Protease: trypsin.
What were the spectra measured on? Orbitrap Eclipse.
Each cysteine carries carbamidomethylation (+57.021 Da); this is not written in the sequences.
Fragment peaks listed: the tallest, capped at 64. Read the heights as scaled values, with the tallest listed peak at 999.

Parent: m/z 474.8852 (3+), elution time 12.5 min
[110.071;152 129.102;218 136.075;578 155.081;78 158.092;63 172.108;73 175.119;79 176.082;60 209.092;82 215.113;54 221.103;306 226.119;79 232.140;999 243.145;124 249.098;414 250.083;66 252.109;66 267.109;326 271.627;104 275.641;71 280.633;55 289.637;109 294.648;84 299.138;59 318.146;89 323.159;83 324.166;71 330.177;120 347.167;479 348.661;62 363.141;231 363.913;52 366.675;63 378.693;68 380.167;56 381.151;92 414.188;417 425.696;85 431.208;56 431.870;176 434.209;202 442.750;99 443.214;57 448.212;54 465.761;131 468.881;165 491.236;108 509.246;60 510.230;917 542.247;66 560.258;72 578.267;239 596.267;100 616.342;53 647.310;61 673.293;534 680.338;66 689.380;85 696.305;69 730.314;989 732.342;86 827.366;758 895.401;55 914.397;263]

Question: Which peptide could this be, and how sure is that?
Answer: EHNKSPGYYDGR (prob. 99%)

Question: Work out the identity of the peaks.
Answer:
m/z 175.119: y1 +R
m/z 232.140: y2 +G
m/z 347.167: y3 +D
m/z 510.230: y4 +Y
m/z 673.293: y5 +Y
m/z 730.314: y6 +G
m/z 827.366: y7 +P
m/z 414.188: y7++
m/z 914.397: y8 +S
m/z 431.870: y11+++ +HNK
m/z 267.109: b2 +EH
m/z 381.151: b3 +N
m/z 509.246: b4 +K
m/z 158.092: y1-NH3
m/z 215.113: y2-NH3
m/z 249.098: b2-H2O
m/z 363.141: b3-H2O
m/z 491.236: b4-H2O
m/z 578.267: b5-H2O
m/z 289.637: b5-H2O++
m/z 732.342: b7-H2O
m/z 366.675: b7-H2O++
m/z 895.401: b8-H2O
m/z 468.881: precursor-H2O+++
m/z 155.081: internal PG
m/z 243.145: internal NK
m/z 252.109: internal HN
m/z 318.146: internal PGY
m/z 330.177: internal NKS
m/z 110.071: imm H
m/z 136.075: imm Y